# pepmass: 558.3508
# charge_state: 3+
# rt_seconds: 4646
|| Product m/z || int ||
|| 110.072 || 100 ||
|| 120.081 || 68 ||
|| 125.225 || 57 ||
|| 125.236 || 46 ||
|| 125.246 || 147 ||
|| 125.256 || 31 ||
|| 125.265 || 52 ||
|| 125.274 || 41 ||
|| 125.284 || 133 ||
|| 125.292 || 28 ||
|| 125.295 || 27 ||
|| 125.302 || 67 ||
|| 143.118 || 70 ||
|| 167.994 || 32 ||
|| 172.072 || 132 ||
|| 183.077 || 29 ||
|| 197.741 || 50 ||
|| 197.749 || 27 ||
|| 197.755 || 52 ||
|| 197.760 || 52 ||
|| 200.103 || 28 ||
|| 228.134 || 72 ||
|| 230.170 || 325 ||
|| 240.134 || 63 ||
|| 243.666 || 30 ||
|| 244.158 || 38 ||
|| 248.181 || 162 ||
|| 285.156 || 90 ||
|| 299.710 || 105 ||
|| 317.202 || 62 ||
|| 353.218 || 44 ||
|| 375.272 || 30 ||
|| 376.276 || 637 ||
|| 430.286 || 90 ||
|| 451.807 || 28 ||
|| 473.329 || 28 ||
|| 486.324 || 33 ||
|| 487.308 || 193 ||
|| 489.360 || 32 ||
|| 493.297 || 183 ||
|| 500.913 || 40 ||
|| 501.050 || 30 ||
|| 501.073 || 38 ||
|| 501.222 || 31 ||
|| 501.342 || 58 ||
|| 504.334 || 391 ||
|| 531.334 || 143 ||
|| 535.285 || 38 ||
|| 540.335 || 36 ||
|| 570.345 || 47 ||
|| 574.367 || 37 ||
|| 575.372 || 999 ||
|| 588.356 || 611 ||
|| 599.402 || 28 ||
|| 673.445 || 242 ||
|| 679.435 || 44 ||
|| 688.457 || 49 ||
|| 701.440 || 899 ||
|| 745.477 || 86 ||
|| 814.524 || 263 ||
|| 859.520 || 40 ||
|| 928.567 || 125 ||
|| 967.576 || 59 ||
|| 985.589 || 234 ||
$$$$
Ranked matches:
1) (+229.16)-SLTGLLNGIAQK(+229.16) 0.99
Formula: C69[13C]8H135N17[15N]2O21; Theoretical neutral mass: 1672.0289 Da; Precursor mass error: +1.0 ppm; Intensity explained: 73%; Bonds covered: 11 of 11; From protein: COMM domain-containing protein 1 (commd1, A0A8C4ZIP7); Position in protein: 9-20; Observed mass: 1672.031 Da; Order taken from the database: none
Ions assigned:
  172.072 NG internal
  200.103 AQ internal
  228.134 LN internal
  230.170 whole tag
  244.158 y2-NH3^2
  285.156 LNG internal
  317.202 b1
  376.276 y1
  430.286 b2
  486.324 y2-H2O
  487.308 y2-NH3
  504.334 y2
  531.334 b3
  570.345 b4-H2O
  575.372 y3
  588.356 b4
  673.445 a5
  688.457 y4
  701.440 b5
  745.477 y5
  814.524 b6
  859.520 y6
  928.567 b7
  967.576 b8-H2O
  985.589 b8

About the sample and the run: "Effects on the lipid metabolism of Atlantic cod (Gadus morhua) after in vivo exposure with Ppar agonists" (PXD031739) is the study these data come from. The sample was sourced from Gadus morhua. Sample details: material: liver. The protease used was trypsin. The spectra come from Q Exactive, and fragmentation was by HCD.